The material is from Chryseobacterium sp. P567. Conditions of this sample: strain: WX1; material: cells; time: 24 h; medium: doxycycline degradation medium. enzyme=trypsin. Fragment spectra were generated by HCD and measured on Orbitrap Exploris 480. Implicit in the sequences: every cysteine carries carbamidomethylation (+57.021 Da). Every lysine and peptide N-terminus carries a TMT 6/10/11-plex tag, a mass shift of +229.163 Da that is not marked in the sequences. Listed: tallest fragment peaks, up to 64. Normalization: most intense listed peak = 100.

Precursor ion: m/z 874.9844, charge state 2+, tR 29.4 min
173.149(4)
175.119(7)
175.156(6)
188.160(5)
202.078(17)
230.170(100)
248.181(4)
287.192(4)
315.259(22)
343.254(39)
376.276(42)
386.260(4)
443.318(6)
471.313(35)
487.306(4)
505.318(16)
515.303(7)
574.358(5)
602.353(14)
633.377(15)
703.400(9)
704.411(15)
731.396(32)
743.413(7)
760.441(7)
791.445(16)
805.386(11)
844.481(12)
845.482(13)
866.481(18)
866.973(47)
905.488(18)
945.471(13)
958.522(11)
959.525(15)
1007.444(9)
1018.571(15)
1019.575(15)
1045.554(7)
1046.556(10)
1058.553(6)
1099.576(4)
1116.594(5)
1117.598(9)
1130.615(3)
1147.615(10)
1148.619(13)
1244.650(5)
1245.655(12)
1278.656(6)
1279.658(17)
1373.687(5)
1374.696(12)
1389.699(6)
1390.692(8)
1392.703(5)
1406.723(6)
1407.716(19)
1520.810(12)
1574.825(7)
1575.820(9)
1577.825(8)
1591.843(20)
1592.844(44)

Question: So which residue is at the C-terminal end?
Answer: K (lysine).

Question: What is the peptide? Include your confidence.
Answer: LQMELNSAQEK
Confidence: very high, 99%

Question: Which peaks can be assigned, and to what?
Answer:
mz,ion
230.170,whole tag
376.276,y1
343.254,b1
471.313,b2
731.396,b4
315.259,a1
905.488,y6
505.318,y2
791.445,y5
1019.575,y7 isotope
633.377,y3
704.411,y4
1018.571,y7
602.353,b3
1148.619,y8 isotope
845.482,b5 isotope
844.481,b5
958.522,b6
1147.615,y8
703.400,a4
1390.692,y10-NH3 isotope
1045.554,b7
1278.656,y9
1389.699,y10-NH3
1406.723,y10
443.318,a2
1116.594,b8
574.358,a3
1244.650,b9
1373.687,b10
487.306,y2-H2O

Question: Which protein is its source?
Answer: ATP-dependent Clp protease ATP-binding subunit (EU348_18980, A0A411DS13, Chryseobacterium indologenes), residues 471 to 481.

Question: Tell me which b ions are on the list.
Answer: b1, b2, b3, b4, b5, b6, b7, b8, b9 and b10.

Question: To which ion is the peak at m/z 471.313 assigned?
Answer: Ion: b2. m/z: 471.313. Corresponds to the first 2 residues (LQ), charge 1+.